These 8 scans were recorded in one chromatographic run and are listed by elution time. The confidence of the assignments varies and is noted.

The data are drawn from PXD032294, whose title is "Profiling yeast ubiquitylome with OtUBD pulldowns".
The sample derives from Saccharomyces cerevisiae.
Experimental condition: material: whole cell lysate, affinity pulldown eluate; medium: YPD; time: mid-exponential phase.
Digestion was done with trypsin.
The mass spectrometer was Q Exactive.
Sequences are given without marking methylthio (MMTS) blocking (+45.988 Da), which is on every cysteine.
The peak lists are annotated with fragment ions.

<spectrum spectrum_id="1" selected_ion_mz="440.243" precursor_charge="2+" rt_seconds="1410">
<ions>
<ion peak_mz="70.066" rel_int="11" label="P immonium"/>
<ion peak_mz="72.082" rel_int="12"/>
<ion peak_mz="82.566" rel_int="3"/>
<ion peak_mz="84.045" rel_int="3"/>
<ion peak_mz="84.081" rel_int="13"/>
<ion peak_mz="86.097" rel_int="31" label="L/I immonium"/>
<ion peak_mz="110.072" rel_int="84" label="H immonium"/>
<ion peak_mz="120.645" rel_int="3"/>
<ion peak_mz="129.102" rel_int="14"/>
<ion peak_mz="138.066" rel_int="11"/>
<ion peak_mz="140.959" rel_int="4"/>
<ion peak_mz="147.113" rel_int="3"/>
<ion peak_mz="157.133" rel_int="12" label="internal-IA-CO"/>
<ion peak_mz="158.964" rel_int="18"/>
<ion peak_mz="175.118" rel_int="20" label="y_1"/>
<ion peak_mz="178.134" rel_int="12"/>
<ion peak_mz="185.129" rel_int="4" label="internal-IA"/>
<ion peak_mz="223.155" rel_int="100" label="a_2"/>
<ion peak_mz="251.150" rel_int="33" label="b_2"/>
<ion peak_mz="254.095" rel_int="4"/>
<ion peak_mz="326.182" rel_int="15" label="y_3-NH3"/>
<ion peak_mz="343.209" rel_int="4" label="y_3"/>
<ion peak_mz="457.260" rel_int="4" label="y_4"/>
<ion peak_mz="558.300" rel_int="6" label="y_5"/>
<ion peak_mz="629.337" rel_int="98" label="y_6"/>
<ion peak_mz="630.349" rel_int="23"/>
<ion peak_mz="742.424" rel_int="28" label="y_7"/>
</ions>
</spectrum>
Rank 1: HIATNPAR
Match confidence: near certain
Runners-up: n/a

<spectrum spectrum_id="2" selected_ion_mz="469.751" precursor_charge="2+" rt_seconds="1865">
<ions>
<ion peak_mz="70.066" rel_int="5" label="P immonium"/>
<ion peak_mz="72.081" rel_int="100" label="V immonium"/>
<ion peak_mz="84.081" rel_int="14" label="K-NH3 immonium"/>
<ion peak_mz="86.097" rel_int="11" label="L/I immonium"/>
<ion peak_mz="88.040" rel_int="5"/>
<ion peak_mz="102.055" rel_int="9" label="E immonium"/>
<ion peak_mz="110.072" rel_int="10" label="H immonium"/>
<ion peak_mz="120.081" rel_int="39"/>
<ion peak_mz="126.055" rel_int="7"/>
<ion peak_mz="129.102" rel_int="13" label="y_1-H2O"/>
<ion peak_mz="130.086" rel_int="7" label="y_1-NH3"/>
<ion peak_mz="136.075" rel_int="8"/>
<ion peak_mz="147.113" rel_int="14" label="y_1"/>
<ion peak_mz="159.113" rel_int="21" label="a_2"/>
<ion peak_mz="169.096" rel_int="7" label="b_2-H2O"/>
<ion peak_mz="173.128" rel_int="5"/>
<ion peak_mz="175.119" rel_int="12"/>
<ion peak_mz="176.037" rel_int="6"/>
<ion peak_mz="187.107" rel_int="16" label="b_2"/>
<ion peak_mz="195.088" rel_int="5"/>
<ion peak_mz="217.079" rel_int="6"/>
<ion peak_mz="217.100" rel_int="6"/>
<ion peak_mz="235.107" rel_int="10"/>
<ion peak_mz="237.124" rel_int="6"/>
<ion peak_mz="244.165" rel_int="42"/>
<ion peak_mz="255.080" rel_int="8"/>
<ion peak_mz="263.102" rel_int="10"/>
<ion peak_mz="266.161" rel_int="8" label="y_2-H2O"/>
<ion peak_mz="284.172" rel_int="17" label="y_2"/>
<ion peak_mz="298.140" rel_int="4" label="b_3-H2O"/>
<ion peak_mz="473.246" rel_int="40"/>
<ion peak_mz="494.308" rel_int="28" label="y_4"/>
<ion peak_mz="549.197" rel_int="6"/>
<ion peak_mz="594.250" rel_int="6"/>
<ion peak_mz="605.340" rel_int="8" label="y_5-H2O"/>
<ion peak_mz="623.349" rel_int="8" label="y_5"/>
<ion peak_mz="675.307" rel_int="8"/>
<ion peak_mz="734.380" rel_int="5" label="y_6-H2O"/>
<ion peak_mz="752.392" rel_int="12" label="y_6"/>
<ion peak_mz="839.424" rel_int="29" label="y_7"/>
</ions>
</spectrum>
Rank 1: VSEEPIHK
Match confidence: near certain
Runners-up: n/a

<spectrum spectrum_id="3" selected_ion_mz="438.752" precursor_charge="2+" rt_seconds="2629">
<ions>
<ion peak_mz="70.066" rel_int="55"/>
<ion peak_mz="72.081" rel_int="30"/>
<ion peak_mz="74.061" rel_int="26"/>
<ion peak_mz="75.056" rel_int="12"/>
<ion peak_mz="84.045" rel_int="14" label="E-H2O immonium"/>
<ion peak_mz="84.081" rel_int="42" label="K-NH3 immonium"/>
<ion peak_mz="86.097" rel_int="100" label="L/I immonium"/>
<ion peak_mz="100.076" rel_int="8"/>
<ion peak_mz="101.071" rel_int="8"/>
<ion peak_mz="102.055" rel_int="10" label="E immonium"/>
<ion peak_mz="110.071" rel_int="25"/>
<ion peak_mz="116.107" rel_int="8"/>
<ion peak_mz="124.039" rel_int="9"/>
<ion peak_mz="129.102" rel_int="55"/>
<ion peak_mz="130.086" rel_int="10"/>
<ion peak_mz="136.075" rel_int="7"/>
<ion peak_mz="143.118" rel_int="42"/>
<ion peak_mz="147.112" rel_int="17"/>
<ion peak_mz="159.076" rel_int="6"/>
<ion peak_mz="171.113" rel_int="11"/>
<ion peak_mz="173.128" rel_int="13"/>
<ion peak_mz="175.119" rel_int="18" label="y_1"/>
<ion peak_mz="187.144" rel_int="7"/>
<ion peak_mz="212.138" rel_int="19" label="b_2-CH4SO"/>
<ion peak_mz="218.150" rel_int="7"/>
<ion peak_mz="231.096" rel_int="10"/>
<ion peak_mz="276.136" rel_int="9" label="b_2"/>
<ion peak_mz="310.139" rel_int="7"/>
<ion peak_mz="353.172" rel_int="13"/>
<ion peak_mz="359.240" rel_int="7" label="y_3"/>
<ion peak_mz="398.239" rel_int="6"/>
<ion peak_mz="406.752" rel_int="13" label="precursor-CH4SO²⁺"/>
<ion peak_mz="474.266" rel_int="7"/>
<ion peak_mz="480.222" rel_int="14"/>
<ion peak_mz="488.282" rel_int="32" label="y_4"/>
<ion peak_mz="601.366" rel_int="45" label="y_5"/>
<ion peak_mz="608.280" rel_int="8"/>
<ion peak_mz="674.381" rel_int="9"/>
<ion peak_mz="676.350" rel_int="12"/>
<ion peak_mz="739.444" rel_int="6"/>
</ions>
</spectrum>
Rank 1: M[Oxidation]KLELAR
Match confidence: very likely
Runners-up: M[Oxidation]KINNLK (long shot)
Another sequence also explains some of the peaks.

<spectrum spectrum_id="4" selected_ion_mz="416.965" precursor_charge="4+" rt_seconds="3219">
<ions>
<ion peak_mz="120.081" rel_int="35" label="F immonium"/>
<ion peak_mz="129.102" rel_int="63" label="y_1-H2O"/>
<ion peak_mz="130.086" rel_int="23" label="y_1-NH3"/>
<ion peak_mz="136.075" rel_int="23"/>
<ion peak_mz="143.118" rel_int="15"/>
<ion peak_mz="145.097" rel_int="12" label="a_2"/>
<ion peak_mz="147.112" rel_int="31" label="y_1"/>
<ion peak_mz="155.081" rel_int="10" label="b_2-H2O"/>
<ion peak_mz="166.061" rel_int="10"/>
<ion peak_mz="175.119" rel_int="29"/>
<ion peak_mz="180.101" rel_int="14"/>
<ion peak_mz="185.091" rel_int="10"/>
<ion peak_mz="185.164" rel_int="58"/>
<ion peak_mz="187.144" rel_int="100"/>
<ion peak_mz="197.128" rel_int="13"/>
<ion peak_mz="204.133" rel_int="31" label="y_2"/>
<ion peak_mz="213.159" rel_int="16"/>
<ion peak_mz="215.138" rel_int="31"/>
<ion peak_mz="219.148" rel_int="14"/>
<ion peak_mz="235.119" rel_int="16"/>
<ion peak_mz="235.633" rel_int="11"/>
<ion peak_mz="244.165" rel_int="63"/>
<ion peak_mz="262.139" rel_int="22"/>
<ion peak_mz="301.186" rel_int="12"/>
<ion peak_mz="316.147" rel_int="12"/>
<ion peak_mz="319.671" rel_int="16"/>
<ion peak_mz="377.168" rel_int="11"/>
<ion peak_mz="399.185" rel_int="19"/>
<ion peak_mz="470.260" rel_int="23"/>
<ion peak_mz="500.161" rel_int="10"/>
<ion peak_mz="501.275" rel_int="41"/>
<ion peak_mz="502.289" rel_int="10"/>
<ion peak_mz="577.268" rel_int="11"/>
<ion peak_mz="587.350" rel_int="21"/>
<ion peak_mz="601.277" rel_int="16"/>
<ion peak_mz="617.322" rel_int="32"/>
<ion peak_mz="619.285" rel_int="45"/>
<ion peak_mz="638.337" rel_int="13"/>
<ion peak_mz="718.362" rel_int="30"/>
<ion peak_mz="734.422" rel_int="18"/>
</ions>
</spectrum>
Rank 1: ATLPHGKEDHFIDGK
Match confidence: toss-up
Runners-up: n/a

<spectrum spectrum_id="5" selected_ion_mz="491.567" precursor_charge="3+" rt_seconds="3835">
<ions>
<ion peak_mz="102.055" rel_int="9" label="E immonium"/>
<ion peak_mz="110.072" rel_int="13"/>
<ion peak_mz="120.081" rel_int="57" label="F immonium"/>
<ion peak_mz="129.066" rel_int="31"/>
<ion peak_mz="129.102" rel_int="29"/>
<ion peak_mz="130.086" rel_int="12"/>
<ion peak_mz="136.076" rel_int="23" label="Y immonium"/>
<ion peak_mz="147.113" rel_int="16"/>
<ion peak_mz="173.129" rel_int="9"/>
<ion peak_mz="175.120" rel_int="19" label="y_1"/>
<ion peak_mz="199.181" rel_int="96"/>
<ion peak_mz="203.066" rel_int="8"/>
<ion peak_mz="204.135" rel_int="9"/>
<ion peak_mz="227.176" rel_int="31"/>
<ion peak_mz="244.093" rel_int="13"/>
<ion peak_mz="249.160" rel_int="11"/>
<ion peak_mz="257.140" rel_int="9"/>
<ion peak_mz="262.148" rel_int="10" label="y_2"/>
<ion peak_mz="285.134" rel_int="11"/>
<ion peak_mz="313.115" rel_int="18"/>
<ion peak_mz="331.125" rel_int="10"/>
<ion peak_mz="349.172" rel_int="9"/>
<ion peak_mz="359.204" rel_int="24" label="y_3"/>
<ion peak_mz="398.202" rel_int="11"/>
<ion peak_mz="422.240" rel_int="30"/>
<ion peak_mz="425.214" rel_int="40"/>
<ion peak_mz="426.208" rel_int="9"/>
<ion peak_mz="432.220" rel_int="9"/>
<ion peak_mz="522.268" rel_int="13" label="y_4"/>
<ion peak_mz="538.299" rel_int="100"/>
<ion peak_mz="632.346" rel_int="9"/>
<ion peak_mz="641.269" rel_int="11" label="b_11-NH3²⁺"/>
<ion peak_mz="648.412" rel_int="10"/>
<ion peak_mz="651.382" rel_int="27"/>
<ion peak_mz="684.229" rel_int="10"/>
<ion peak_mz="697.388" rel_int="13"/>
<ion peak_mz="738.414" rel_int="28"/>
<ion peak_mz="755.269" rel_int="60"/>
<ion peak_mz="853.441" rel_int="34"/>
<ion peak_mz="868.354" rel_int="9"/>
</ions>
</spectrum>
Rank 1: FNEKDGLM[Oxidation]YPSR
Match confidence: very likely
Runners-up: n/a
Likely co-fragmented peptide: GADSIIYSR (2+, m/z 491.26): b_2 129.07, b_3 244.09, b_4 331.13, y_3 425.21, y_4 538.30, y_5 651.38, y_6 738.41, y_7 853.44

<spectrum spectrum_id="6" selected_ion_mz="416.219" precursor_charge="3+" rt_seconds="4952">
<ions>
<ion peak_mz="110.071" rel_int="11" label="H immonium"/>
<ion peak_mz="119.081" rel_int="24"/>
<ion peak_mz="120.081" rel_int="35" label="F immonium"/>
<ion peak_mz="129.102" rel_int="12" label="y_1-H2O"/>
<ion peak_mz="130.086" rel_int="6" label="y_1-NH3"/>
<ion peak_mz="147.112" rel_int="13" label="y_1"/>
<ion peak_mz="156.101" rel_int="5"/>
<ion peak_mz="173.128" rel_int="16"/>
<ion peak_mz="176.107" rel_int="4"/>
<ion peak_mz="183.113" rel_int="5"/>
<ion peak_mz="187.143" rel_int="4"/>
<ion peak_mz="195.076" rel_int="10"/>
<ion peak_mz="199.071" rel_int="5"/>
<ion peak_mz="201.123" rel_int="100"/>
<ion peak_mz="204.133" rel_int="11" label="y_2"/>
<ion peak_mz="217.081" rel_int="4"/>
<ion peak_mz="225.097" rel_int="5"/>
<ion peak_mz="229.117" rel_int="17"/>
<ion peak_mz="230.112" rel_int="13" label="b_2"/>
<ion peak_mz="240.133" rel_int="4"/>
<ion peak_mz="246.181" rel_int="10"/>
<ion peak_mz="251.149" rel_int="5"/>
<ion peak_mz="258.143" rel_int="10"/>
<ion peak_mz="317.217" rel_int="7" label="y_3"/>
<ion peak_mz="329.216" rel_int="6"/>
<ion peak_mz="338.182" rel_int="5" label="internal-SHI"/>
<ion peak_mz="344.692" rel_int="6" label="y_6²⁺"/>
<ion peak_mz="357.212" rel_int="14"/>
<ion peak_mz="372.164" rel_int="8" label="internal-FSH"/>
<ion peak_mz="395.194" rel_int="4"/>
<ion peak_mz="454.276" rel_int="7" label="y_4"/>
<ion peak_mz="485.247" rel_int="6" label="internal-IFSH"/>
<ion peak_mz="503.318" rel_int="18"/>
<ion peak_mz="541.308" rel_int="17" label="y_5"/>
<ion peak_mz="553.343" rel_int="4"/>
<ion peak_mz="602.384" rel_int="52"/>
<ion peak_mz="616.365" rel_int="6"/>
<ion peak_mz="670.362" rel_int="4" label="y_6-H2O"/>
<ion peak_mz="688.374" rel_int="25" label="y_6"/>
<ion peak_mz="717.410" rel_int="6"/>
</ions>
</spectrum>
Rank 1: TQESIFSHIGK
Match confidence: near certain
Runners-up: n/a

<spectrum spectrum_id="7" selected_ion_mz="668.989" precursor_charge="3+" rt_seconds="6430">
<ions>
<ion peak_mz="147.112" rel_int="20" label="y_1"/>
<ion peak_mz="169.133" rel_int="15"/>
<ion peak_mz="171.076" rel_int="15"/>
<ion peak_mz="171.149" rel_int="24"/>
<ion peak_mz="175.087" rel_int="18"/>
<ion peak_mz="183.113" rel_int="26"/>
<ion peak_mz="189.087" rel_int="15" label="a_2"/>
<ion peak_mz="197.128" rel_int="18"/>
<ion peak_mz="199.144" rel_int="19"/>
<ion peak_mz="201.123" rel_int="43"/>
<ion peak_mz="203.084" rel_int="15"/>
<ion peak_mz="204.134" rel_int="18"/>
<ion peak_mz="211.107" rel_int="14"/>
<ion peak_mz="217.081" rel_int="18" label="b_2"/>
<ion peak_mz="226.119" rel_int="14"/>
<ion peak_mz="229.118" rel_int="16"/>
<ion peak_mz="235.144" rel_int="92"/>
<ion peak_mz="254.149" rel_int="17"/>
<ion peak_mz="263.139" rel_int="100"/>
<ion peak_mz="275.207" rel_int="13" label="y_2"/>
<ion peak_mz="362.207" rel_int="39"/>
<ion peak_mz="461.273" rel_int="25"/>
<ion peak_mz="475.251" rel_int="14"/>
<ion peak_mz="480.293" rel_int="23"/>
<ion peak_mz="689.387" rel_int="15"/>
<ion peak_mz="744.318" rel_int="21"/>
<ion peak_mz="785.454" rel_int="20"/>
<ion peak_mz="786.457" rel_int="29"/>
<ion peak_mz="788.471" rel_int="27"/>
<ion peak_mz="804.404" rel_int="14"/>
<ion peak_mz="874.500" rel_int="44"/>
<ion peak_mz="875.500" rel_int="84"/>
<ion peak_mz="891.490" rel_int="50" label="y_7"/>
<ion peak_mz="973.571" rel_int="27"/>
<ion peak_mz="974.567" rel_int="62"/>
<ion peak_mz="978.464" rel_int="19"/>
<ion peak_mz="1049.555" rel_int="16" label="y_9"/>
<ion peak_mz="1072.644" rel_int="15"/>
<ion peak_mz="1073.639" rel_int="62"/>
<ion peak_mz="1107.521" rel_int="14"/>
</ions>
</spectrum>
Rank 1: TDQTFSFESAPQLYDKK
Match confidence: very likely
Runners-up: n/a

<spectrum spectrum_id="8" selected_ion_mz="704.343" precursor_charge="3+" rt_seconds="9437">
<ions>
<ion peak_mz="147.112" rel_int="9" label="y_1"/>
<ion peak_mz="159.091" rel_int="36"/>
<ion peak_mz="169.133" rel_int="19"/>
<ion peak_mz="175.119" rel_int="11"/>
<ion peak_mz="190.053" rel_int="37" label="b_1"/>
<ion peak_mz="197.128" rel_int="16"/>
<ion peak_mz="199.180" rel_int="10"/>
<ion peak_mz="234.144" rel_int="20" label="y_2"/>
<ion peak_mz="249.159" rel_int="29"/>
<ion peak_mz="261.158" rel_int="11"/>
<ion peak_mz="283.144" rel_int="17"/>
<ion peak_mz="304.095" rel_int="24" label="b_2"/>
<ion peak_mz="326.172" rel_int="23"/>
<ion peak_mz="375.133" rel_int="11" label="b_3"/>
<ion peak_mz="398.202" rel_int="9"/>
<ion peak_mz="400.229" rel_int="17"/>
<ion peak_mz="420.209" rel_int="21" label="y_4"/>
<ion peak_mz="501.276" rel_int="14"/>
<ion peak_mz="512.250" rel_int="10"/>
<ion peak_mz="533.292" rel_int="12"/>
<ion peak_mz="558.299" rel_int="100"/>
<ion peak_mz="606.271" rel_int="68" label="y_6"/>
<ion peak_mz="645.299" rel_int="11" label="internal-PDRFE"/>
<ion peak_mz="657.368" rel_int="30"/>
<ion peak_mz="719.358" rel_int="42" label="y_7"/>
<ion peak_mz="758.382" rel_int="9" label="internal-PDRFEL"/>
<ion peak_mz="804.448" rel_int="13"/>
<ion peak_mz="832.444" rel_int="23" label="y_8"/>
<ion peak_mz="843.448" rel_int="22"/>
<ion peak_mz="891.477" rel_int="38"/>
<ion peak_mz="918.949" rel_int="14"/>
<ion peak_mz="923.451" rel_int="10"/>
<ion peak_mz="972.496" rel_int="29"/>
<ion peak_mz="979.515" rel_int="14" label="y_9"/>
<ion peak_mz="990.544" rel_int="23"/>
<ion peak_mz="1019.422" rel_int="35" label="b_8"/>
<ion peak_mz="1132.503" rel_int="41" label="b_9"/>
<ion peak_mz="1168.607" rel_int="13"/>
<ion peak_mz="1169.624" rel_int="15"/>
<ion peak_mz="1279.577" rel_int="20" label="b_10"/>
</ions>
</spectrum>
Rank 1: [Acetyl]-M[Oxidation]NAPDRFELFLLGEGESK
Match confidence: near certain
Runners-up: n/a
Likely co-fragmented peptide: AGSTVFALGTNVVSTGLGTIDK (3+, m/z 703.38): y_5 533.29, y_8 804.45, y_9 891.48, y_10 990.54